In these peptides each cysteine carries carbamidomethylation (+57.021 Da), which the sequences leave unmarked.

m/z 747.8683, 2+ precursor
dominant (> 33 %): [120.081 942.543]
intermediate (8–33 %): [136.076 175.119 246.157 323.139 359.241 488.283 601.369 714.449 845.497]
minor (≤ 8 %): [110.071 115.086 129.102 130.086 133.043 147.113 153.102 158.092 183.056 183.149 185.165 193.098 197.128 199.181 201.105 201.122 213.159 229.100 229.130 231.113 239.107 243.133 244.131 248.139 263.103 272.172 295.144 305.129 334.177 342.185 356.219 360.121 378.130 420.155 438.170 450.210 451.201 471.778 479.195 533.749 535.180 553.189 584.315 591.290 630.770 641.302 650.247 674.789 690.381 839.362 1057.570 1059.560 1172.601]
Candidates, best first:
1. (fo)-FFDDPMLLELAR 0.75
Observed mass: 1493.722 Da
What each peak is: 120.081 is imm. F; 158.092 is y1-NH3; 175.119 is y1; 201.105 is internal-PM-CO; 229.100 is internal-PM; 229.130 is y2-NH3; 243.133 is internal-LE; 246.157 is y2; 263.103 is internal-FD; 295.144 is a2; 305.129 is b2-H2O; 323.139 is b2; 342.185 is internal-PML; 356.219 is internal-LLE; 359.241 is y3; 378.130 is internal-FDD; 420.155 is b3-H2O; 438.170 is b3; 471.778 is y8^2; 488.283 is y4; 535.180 is b4-H2O; 553.189 is b4; 584.315 is internal-PMLLE; 601.369 is y5; 650.247 is b5; 714.449 is y6; 845.497 is y7; 942.543 is y8; 1057.570 is y9; 1172.601 is y10

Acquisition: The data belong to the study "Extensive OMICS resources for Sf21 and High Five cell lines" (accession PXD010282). Species in the dataset: Spodoptera frugiperda and Trichoplusia ni. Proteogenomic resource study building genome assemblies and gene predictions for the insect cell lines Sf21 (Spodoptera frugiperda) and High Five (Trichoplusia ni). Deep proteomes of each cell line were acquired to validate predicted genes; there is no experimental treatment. Experimental condition: strain: Sf21; material: cells; extract: tryptic peptides, high pH reversed-phase prefractionated; method: MaxQuant Andromeda peak list, HCD FTMS. Digestion protease: trypsin. These are deconvoluted peaks, so an ion of higher charge, the precursor included, can appear at its 1+ m/z.